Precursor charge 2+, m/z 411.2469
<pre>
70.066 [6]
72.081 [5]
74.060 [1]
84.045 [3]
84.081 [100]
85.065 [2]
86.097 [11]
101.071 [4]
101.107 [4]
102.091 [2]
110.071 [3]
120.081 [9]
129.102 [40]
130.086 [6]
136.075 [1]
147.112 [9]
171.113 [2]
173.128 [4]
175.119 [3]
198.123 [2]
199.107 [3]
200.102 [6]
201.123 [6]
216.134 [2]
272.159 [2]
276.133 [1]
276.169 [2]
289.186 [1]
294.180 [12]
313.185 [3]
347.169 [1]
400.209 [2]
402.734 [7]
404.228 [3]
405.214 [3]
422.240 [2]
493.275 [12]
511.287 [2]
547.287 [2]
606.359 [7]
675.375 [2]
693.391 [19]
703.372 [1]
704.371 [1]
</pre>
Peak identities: 84.045: Imm-Q-NH3; 84.081: Imm-K-NH3; 86.097: Imm-L/I; 101.071: Imm-Q; 101.107: a1; 120.081: Imm-F; 129.102: y1-H2O; 130.086: y1-NH3; 147.112: y1; 198.123: b2-H2O; 199.107: b2-NH3; 216.134: b2; 272.159: int(SIA); 276.169: y2-H2O; 294.180: y2; 313.185: int(IAQ); 347.169: int(AQF); 402.734: prec-NH3²⁺; 404.228: y3-H2O; 405.214: y3-NH3; 422.240: y3; 493.275: y4; 511.287: b5-NH3; 606.359: y5; 675.375: b6; 693.391: y6
Best hit: KSIAQFK
Conf.: 99%
PTMs: none
Error: -1.8 ppm
Share of listed intensity explained: 84%
Bond coverage: 6 of 6
From protein: Large ribosomal subunit protein uL5 (rplE, A0A9R0NRD2)
Protein positions: 79-85
Observed mass: 820.479 Da
Order not shown by the fragments: none

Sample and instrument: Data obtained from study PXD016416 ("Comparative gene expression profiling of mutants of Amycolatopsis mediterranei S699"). The sample analysed here came from Amycolatopsis mediterranei S699. Conditions of this sample: material: cells. Protease: trypsin. The data come from Q Exactive.